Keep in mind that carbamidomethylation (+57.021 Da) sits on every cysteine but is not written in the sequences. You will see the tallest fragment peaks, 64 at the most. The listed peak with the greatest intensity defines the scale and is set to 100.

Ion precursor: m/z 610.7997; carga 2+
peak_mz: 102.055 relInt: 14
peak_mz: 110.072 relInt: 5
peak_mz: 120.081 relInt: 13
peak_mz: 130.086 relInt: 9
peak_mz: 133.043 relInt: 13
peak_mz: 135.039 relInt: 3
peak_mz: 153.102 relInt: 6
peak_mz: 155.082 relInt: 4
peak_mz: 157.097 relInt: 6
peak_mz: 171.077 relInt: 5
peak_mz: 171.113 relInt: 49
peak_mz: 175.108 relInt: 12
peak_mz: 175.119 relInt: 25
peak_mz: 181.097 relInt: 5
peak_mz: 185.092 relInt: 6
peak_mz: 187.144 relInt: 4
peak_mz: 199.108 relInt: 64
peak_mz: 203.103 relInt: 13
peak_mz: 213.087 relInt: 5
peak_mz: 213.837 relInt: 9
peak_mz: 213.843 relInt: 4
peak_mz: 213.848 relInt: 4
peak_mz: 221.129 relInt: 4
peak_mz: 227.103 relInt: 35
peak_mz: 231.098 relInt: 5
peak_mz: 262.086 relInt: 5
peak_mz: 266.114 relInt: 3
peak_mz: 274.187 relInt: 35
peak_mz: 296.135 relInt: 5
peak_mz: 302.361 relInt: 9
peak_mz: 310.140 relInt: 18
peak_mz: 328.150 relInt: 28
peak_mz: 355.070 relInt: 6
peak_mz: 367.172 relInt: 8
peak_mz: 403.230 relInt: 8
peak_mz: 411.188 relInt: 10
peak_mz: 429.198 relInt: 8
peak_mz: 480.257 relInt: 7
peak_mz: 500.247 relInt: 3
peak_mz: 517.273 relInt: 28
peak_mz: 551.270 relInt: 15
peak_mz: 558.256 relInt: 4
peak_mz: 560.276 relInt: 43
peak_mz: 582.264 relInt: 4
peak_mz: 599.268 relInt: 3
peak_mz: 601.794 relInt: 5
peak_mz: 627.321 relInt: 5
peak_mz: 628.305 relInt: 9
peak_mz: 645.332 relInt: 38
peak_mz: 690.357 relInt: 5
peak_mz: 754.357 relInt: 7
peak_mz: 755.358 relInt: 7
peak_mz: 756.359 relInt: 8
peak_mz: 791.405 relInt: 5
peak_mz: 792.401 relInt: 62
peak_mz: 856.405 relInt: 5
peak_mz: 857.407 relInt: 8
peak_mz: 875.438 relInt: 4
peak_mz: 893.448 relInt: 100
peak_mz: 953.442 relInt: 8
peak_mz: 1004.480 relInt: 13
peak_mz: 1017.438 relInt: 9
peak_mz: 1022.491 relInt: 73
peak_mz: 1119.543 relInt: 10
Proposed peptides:
#1 TPETFQNEVR, secure
Elemental formula: C52H81N15O19
Precursor error: +1.3 ppm
Cleavages seen: 9 of 9
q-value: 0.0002
Precursor neutral mass: 1219.585 Da
Specificity: one end was not made by the enzyme
Assignments: [(175.119, "y1"), (274.187, "y2"), (403.230, "y3"), (517.273, "y4"), (645.332, "y5"), (792.401, "y6"), (893.448, "y7"), (1022.491, "y8"), (1119.543, "y9"), (560.276, "y9++"), (199.108, "b2"), (328.150, "b3"), (429.198, "b4"), (500.247, "y4-NH3"), (627.321, "y5-H2O"), (628.305, "y5-NH3"), (875.438, "y7-H2O"), (1004.480, "y8-H2O"), (551.270, "y9-H2O++"), (181.097, "b2-H2O"), (310.140, "b3-H2O"), (411.188, "b4-H2O"), (558.256, "b5-H2O"), (171.113, "a2"), (601.794, "parent-H2O++"), (203.103, "int(ET-CO)"), (213.087, "int(ET-H2O)"), (227.103, "int(PE)"), (231.098, "int(ET)"), (102.055, "immonium E"), (120.081, "immonium F")]

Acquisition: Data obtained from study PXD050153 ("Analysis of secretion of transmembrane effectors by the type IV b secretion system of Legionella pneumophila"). The specimen is from Legionella pneumophila. Cleavage enzyme: trypsin. Instrument = Q Exactive; fragmentation = HCD.